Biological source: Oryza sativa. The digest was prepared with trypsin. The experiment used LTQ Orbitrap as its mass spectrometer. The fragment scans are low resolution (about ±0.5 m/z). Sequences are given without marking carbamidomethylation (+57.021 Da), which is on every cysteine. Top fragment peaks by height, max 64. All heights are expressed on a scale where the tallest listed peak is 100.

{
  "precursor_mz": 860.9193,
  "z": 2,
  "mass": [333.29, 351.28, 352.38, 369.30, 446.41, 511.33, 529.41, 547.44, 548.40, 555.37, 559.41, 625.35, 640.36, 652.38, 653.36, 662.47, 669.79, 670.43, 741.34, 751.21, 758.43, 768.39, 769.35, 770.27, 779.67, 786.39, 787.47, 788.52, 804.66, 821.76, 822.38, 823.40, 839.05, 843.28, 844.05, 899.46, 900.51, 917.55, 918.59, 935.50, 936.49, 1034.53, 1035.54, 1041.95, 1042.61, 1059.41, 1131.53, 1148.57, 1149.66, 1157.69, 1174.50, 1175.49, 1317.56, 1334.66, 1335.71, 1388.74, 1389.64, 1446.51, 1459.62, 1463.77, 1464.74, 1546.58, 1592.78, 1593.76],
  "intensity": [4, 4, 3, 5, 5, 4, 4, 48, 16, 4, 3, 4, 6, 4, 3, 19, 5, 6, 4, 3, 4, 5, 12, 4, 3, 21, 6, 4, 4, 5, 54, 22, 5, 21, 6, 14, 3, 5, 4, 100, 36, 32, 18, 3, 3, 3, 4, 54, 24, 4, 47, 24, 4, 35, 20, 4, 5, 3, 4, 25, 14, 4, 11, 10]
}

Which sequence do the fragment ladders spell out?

A precursor at m/z 860.9193 with charge 2+ means a neutral mass of 1719.824 Da.

The y ladder begins at 19.018 (water plus a proton) and is read from the C-terminus:
y(n) 333.29: +314.27 = a gap, perhaps K/Q + W
y(n) 446.41: +113.12 = L/I
y(n) 547.44: +101.03 = T
y(n) 662.47: +115.03 = D
y(n) 822.38: +159.91 = C(+57.02)
y(n) 935.50: +113.12 = L/I
y(n) 1034.53: +99.03 = V
y(n) 1148.57: +114.04 = N
y(n) 1334.66: +186.09 = W
y(n) 1463.77: +129.11 = E
y(n) 1592.78: +129.01 = E
MH+ exceeds the last y ion by 128.05, corresponding to K/Q

b series, read from the N-terminus, starting from a proton (1.007):
b(n) 786.39: +785.38 = residues left unassigned
b(n) 899.46: +113.07 = L/I
b(n) 1059.41: +159.95 = C(+57.02)
b(n) 1174.50: +115.09 = D
b(n) 1388.74: +214.24 = a gap, perhaps D + V, or L/I + T
b(n) 1459.62: +70.88 = A
Whole peptide (MH+, less water) minus the last b ion: 243.20 = a gap, perhaps D + K/Q, or E + N, or G + W, or R + S

So far the sequence reads (K/Q)EEWNVLCDTLA[gap 243.20], with masses in place of the unread parts. Any L could be I.

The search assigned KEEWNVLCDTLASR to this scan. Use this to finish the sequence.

The gap of 243.20 is SR, calculated 243.133.
Total: 1719.825 Da calculated, 1719.824 Da from the precursor.

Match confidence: secure
Fragment annotation: 333.29 is y3 | 369.30 is b3-H2O | 446.41 is y4 | 529.41 is y5-H2O | 547.44 is y5 | 548.40 is y5 isotope | 555.37 is b4-H2O | 662.47 is y6 | 670.43 is b5-NH3 | 758.43 is a6 | 768.39 is b6-H2O | 769.35 is b6-NH3 | 770.27 is b6-NH3 isotope | 786.39 is b6 | 787.47 is b6 isotope | 822.38 is y7 | 823.40 is y7 isotope | 899.46 is b7 | 900.51 is b7 isotope | 917.55 is y8-H2O | 935.50 is y8 | 936.49 is y8 isotope | 1034.53 is y9 | 1035.54 is y9 isotope | 1042.61 is b8-NH3 | 1059.41 is b8 | 1131.53 is y10-NH3 | 1148.57 is y10 | 1149.66 is y10 isotope | 1174.50 is b9 | 1175.49 is b9 isotope | 1317.56 is y11-NH3 | 1334.66 is y11 | 1335.71 is y11 isotope | 1388.74 is b11 | 1459.62 is b12 | 1463.77 is y12 | 1464.74 is y12 isotope | 1592.78 is y13 | 1593.76 is y13 isotope